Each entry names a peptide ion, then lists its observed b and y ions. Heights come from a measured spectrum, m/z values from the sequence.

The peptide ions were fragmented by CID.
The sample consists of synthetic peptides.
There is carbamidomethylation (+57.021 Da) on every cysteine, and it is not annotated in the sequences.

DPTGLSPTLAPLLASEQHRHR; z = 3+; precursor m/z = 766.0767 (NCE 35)
314.135	20	b3
371.156	20	b4
484.240	120	b5
571.272	140	b6
605.338	20	y4
672.368	20	y11^2+
707.887	20	y12^2+
733.396	30	y5
814.953	30	y14^2+
863.479	939	y15^2+
906.995	999	y16^2+
963.537	170	y17^2+
992.048	380	y18^2+
993.026	20	b19^2+
1042.572	100	y19^2+

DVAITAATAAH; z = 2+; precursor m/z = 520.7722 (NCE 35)
156.077	20	y1
215.103	170	b2
227.114	60	y2
286.140	290	b3
298.151	120	y3
399.224	689	b4
413.725	80	y9^2+
463.259	70	y10^2+
470.236	340	y5
500.271	220	b5
541.273	250	y6
571.309	190	b6
642.346	999	b7
743.393	140	b8
755.405	240	y8
814.430	50	b9
826.442	450	y9
885.468	30	b10
925.510	30	y10

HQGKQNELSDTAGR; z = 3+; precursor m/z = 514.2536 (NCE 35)
175.119	30	y1
226.124	40	b4^2+
232.140	30	y2
266.125	160	b2
290.154	10	b5^2+
303.178	70	y3
303.646	20	y6^2+
323.146	50	b3
347.175	50	b6^2+
360.188	30	y7^2+
404.225	460	y4
411.696	130	b7^2+
424.709	20	y8^2+
451.241	250	b4
468.238	450	b8^2+
481.731	40	y9^2+
519.252	130	y5
545.760	20	y10^2+
569.268	330	b10^2+
579.300	30	b5
606.284	999	y6
609.807	60	y11^2+
619.792	20	b11^2+
638.318	819	y12^2+
655.310	30	b12^2+
683.821	30	b13^2+
693.343	609	b6
702.347	310	y13^2+
719.368	460	y7
822.385	20	b7
848.411	60	y8
962.454	50	y9
1090.512	20	y10

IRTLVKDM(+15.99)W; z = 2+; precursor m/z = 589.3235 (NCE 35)
205.097	133	y1
270.192	200	b2
352.133	333	y2
413.761	200	b7^2+
467.159	200	y3
484.324	266	b4
487.279	533	b8^2+
532.781	133	y8^2+
583.393	733	b5
595.254	67	y4
694.323	133	y5
711.488	999	b6
826.515	733	b7
908.455	200	y7
973.550	67	b8